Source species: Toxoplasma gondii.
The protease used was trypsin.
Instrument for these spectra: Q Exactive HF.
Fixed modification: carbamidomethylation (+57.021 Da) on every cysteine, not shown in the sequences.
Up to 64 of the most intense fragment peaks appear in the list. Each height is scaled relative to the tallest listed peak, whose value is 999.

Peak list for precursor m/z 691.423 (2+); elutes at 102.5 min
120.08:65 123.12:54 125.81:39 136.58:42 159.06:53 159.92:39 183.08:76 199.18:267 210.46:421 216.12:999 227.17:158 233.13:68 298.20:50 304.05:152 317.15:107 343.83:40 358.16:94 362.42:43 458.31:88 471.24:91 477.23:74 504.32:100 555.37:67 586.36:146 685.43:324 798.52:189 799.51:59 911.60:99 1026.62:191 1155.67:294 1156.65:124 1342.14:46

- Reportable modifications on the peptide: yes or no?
  No, nothing to report.

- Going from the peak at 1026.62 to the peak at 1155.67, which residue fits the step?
  The gap comes to 129.05. The residue that fits is glutamate (E), residue mass 129.04.

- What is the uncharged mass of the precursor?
  M = (m/z − 1.00728) × 2 = 1380.831 Da.

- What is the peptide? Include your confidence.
  LLEDLIVQGLLR - 0.99

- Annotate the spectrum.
  a2+ 199.18, b2+ 227.17, int LED 358.16, y4+ 458.31, b4+ 471.24, y5+ 586.36, y6+ 685.43, y7+ 798.52, y8+ 911.60, y9+ 1026.62, y10+ 1155.67

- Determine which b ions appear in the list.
  b2 and b4.

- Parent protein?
  Vacuolar atp synthase subunit e, putative (TGME49_305290, S8EVC9), residues 224 to 235.

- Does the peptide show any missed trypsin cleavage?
  None present.

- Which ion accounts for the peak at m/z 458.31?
  m/z: 458.31 | Ion: y4+ | Description: the last 4 residues (GLLR), charge 1+